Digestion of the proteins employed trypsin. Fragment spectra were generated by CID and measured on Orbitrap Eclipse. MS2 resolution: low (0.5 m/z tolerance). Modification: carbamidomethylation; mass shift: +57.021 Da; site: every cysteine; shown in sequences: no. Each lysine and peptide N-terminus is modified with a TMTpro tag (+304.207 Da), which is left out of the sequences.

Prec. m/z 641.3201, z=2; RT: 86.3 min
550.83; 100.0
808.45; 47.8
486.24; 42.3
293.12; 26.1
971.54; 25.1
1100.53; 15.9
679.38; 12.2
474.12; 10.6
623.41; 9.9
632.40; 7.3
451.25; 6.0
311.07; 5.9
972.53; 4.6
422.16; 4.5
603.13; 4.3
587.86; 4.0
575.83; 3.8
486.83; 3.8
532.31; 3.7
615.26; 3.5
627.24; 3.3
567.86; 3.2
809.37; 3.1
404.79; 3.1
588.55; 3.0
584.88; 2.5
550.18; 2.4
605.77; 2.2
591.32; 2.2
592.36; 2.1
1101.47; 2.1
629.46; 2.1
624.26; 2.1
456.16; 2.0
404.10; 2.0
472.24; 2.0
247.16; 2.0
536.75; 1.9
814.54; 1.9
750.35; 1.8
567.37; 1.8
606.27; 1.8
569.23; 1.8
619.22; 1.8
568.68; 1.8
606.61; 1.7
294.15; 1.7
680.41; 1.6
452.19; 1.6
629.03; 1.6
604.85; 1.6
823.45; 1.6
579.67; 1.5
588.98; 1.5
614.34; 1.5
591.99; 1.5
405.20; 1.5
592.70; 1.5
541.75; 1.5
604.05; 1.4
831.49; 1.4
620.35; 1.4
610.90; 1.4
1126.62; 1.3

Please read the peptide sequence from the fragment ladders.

Precursor (2+) at m/z 641.3201: neutral mass 1280.626 Da.

Reading from the C-terminal end, the y series starts at water plus a proton (19.018):
y2 311.07: +292.05 = a gap that fits E + Y (order open)
y3 474.12: +163.05 = Y
y4 603.13: +129.01 = E
The whole peptide (MH+) lies 678.50 above the last y ion, matching a gap that this step does not resolve

Starting from a proton (1.007), the b series reads from the N-terminus:
b2 532.31: +531.30 = a gap that fits A + R, or L/I + N, or Q + V, after taking off the terminal +304.21 (order open)
b3 679.38: +147.07 = F
b4 808.45: +129.07 = E
b5 971.54: +163.09 = Y
b6 1100.53: +128.99 = E
Last b ion to whole peptide (MH+, less water): 163.09 = Y

Putting the steps together: [531.30 Da]FEYEY. This is not a full sequence.

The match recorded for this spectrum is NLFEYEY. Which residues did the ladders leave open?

(tmtpro)-NL accounts for the 531.30 gap (calc. 531.334).
Its calculated mass is 1280.625 Da, and the precursor gives 1280.626.

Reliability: 99%
Interpreted peaks: 311.07 -> y2 +EY; 474.12 -> y3 +Y; 603.13 -> y4 +E; 532.31 -> b2 +NL; 679.38 -> b3 +F; 808.45 -> b4 +E; 971.54 -> b5 +Y; 1100.53 -> b6 +E; 293.12 -> y2-H2O; 456.16 -> y3-H2O; 632.40 -> parent-H2O++; 604.05 -> y4 13C; 680.41 -> b3 13C; 809.37 -> b4 13C; 972.53 -> b5 13C; 1101.47 -> b6 13C